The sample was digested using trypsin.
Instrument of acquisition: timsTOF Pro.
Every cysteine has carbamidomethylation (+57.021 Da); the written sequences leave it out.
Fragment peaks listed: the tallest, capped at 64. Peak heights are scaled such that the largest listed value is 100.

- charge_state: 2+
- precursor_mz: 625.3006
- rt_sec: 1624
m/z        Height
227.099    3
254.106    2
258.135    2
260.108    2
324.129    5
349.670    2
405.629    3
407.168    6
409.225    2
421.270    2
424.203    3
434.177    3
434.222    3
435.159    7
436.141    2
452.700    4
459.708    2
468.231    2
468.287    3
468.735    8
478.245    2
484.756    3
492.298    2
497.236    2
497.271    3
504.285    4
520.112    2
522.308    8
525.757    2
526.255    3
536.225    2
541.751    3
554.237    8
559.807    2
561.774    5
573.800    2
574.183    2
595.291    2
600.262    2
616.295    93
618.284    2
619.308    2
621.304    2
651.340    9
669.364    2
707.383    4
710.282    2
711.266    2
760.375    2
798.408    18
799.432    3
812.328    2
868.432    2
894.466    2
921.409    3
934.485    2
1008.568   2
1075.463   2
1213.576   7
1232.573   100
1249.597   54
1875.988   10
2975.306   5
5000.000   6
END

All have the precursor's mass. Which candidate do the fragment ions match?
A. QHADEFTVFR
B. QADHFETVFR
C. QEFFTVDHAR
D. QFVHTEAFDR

Answer B: QADHFETVFR. The counts of b and y ions that match are 3 for A, 5 for B, 0 for C and 0 for D.

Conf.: 99%
Assigned peaks: 324.129 int ADH; 434.177 b4-H2O; 435.159 b4-NH3; 468.231 y7^2; 504.285 y4-H2O; 522.308 y4; 525.757 y8^2; 616.295 p-H2O^2; 651.340 y5; 710.282 b6-H2O; 711.266 b6-NH3; 798.408 y6; 812.328 b7-NH3; 1075.463 b9